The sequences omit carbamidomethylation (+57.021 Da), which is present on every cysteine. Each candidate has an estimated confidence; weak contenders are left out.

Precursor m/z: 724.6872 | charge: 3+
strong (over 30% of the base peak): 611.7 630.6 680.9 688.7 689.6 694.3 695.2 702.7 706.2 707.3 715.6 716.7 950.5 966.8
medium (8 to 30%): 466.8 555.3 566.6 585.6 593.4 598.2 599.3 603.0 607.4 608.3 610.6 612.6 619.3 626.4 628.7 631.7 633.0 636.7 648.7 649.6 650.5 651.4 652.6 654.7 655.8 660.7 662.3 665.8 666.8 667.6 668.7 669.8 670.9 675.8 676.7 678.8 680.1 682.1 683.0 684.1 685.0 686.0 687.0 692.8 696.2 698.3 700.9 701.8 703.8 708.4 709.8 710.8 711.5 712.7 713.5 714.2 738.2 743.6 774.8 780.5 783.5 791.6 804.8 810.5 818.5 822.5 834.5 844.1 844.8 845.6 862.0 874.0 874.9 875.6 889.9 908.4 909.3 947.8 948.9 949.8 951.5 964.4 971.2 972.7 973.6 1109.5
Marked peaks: 555.3 b9^2+ | 607.4 y5 | 611.7 b10^2+ | 694.3 y6 | 783.5 b13^2+ | 810.5 b6 | 822.5 y7 | 950.5 y8 | 951.5 y8 iso1 | 1109.5 b9
Hits:
#1 TLREFYGQNIQQSPDYGR	strong
Formula: C95H142N28O31; Precursor error: +0.1 ppm; Measured neutral mass: 2171.040 Da; Residues the ladder does not order: T1-Y6, G7-N9, P14-R18

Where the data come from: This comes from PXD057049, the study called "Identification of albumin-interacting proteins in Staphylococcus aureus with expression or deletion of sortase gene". This sample is of Staphylococcus aureus origin. Experimental condition: genotype: srtA deletion; treatment: albumin bait; extract: albumin pull-down. The digest was prepared with trypsin. Mass spectrometer: LTQ Orbitrap Elite. Fragmentation method: CID. The fragment scans are low resolution (about ±0.5 m/z).